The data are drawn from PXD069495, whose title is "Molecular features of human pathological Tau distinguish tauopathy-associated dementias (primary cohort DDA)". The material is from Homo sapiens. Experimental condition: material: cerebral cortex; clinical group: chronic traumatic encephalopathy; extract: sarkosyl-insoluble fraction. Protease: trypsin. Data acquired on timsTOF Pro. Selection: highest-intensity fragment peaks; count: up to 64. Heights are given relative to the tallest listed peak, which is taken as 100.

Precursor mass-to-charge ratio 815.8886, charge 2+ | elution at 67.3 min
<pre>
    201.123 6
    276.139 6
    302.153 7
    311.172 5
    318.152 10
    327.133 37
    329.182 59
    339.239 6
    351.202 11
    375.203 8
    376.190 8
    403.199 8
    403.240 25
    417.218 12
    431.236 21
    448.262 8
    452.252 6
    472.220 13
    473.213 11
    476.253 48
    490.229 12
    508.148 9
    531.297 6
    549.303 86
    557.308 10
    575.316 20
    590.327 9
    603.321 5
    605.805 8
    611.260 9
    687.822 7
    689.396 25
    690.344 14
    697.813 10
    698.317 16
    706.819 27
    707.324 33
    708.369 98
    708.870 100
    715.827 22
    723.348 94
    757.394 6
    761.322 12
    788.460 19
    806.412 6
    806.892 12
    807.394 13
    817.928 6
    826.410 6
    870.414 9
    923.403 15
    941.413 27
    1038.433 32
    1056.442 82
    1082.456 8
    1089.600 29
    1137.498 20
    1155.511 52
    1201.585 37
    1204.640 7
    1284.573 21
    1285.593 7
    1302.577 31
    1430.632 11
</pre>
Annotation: 351.202 [y3 +GFK]; 452.252 [y4 +T]; 549.303 [y5 +P]; 723.348 [y6 +C(pam)]; 941.413 [y7 +W(diox)]; 1056.442 [y8 +D]; 1155.511 [y9 +V]; 1302.577 [y10 +F]; 1430.632 [y11 +Q]; 715.827 [y11++]; 201.123 [b2 +SI]; 329.182 [b3 +Q]; 476.253 [b4 +F]; 575.316 [b5 +V]; 690.344 [b6 +D]; 1082.456 [b8 +W(diox)C(pam)]; 531.297 [y5-H2O]; 923.403 [y7-H2O]; 1038.433 [y8-H2O]; 1137.498 [y9-H2O]; 1284.573 [y10-H2O]; 706.819 [y11-H2O++]; 311.172 [b3-H2O]; 557.308 [b5-H2O]; 375.203 [int. QFV]; 403.199 [int. PTGF]; 490.229 [int. QFVD]; 508.148 [int. DW(diox)C(pam)]; 707.324 [y11-H2O++ isotope]
Candidate: SIQFVDW(diox)C(pam)PTGFK (probable)
Calculated mass: 1629.7497 Da | Precursor error: +7.9 ppm | Order not shown by the fragments: S1-I2, G11-K13